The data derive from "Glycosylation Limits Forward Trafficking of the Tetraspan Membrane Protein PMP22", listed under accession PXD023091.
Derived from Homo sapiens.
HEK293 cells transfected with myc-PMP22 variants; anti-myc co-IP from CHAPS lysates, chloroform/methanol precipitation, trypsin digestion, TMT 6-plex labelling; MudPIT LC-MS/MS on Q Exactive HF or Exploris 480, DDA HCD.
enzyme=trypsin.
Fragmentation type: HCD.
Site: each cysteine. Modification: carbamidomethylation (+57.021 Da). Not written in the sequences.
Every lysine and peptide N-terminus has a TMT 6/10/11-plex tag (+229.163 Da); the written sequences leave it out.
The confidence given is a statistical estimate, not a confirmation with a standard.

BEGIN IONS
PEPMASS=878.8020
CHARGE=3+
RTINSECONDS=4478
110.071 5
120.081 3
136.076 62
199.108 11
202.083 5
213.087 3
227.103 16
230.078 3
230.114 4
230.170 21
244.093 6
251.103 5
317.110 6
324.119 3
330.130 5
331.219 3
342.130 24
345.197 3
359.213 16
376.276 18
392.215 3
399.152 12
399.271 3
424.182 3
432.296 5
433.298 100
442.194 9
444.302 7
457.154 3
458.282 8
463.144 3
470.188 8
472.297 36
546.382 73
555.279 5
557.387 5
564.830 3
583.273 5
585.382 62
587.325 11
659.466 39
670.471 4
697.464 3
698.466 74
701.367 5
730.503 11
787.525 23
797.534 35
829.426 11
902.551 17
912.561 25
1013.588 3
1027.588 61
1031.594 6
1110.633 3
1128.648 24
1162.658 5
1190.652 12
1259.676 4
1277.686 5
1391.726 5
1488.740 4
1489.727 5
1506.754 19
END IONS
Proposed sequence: EIILVDDYSNDPEDGALLGK
Confidence: very strong, 99%
Mods: only the fixed ones
Source protein: Polypeptide N-acetylgalactosaminyltransferase 2 (GALNT2, Q10471)
Position in protein: 170-189
Observed mass: 2633.384 Da
Assigned peaks: y1 (376.276); y2 (433.298); y3 (546.382); y4 (659.466); y5 (730.503); y6 (787.525); y7 (902.551); y8 (1031.594); y9 (1128.648); y9^2+ (564.830); b1 (359.213); b2 (472.297); b3 (585.382); b4 (698.466); b5 (797.534); b6 (912.561); b7 (1027.588); b8 (1190.652); b9 (1277.686); b10 (1391.726); b11 (1506.754); y8-H2O (1013.588); y9-H2O (1110.633); b9-H2O (1259.676); b11-H2O (1488.740); b11-NH3 (1489.727); a1 (331.219); a2 (444.302); a3 (557.387); a4 (670.471); a8 (1162.658); PE-CO internal (199.108); SN internal (202.083); DP internal (213.087); PE internal (227.103); ND internal (230.078); DGA internal (244.093); YS internal (251.103); SND internal (317.110); DPE-H2O internal (324.119); VDD internal (330.130); DPE internal (342.130); PEDG internal (399.152); DPED internal (457.154); PEDGA internal (470.188); PEDGAL internal (583.273); immonium Y (136.076); cleaved tag (230.170)